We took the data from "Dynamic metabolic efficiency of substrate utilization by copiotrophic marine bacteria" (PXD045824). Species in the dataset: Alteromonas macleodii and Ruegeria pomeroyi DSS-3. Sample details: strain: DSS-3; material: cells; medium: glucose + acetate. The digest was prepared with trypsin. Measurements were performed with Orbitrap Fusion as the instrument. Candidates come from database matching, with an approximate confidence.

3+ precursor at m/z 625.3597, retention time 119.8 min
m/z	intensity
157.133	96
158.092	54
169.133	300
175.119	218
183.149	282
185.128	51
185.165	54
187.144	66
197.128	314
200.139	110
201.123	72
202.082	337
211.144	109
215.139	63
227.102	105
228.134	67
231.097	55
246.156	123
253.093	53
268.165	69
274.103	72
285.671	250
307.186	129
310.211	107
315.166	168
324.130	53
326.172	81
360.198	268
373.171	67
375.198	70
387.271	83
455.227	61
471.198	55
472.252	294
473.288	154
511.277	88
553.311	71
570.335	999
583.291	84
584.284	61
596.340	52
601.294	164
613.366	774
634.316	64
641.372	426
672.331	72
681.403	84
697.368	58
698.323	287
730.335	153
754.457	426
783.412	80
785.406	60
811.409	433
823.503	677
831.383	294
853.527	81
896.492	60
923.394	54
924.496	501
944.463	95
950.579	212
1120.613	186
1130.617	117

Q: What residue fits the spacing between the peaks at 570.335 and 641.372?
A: For a gap of 71.037, the match is alanine (A), with residue mass 71.037.

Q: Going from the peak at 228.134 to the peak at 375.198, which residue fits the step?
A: The gap comes to 147.064. The residue that fits is phenylalanine (F), residue mass 147.068.

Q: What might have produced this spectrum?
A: NLFAHDIIPVIAPLGAGR (99%)

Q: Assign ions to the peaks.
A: int IA-CO = 157.13, y1-NH3 = 158.09, int PV-CO = 169.13, y1 = 175.12, int IP-CO = 183.15, int IA = 185.13, int PV = 197.13, a2 = 200.14, int IP = 211.14, b2 = 228.13, int HD = 253.09, int PLG = 268.17, y6^2 = 285.67, int IPV = 310.21, int AHD = 324.13, y4 = 360.20, b3 = 375.20, int FAHD = 471.20, y5 = 473.29, b9^2 = 511.28, y6-NH3 = 553.31, y6 = 570.34, y7 = 641.37, b6 = 698.32, y8 = 754.46, a7 = 783.41, b7 = 811.41, y9 = 853.53, a8 = 896.49, b8 = 924.50, y10 = 950.58, b10 = 1120.61
Another precursor seems to contribute: ISDAVLDAFLTEEPEAR/3 at m/z 625.98, with b2 = 201.12, y2 = 246.16, y4 = 472.25, y5 = 601.29, y6 = 730.34, b8 = 785.41, y7 = 831.38, y8 = 944.46